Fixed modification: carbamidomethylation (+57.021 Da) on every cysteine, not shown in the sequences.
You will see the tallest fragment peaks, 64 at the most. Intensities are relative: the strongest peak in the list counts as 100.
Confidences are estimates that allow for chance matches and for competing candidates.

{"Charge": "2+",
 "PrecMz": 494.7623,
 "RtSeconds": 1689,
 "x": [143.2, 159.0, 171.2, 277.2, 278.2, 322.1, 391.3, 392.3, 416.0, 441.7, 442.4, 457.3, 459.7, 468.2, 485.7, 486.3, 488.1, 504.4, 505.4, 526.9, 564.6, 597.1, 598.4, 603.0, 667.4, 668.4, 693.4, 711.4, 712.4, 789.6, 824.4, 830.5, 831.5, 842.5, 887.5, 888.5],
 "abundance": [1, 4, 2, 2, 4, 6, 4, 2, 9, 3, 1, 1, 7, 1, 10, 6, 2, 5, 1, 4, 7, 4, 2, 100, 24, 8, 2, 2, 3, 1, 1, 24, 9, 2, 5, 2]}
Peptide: TGYYLLMK, firm
Mods: none | Explained intensity: 46% | Neutral mass: 987.510 Da | Order taken from the database: none
Annotation: 278.2 (y2) | 391.3 (y3) | 504.4 (y4) | 667.4 (y5) | 830.5 (y6) | 416.0 (y6^2+) | 887.5 (y7) | 159.0 (b2) | 322.1 (b3) | 598.4 (b5) | 711.4 (b6) | 842.5 (b7) | 693.4 (b6-H2O) | 824.4 (b7-H2O) | 485.7 (prec-H2O^2+) | 505.4 (y4 iso1) | 668.4 (y5 iso1) | 831.5 (y6 iso1) | 888.5 (y7 iso1)

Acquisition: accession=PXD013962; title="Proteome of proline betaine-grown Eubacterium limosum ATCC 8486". Origin (species): Eubacterium limosum. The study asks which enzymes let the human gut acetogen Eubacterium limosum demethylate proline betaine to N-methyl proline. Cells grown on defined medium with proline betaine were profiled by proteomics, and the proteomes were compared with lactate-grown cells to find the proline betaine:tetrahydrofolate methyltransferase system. Recorded for this sample: strain: ATCC 8486; material: cells; medium: defined medium with 50 mM proline betaine; treatment: growth substrate proline betaine. Proteins were proteolysed with trypsin. What were the spectra measured on? Orbitrap Fusion. Expect fragment mass errors of up to 0.5 m/z.